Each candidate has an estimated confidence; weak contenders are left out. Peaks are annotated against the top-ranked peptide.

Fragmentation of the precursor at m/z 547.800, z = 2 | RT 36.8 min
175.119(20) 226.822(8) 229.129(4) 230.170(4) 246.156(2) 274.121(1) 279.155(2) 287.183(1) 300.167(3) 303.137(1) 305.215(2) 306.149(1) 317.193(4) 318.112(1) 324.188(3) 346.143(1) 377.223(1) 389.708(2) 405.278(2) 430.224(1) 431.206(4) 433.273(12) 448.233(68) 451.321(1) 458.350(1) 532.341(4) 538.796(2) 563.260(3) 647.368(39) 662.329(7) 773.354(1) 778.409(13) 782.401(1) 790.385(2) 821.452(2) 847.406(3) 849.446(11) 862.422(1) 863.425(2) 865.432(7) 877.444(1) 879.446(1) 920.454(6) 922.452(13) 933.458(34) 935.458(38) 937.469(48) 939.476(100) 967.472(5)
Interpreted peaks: y1 at 175.119, y2-17 at 229.129, y2 at 246.156, internal-MAA at 274.121, y3-17 at 300.167, intact tag at 305.215, y3 at 317.193, internal-DMA at 318.112, internal-VDM at 346.143, a1 at 405.278, y4-18 at 430.224, y4-17 at 431.206, b1 at 433.273, y4 at 448.233, b2 at 532.341, p-18^2+ at 538.796, y5 at 563.260, b3 at 647.368, y6 at 662.329, b4 at 778.409, a5 at 821.452, b5 at 849.446
Call: (tmtpro)-QVDMAAR - high
Molecular formula: C39[13C]7H80N12[15N]2O14S
Calculated monoisotopic mass: 1093.5875 Da
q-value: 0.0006
Neutral mass: 1093.585 Da
Order not shown by the fragments: none

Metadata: Proteins were digested with trypsin. Measured on Orbitrap Fusion Lumos.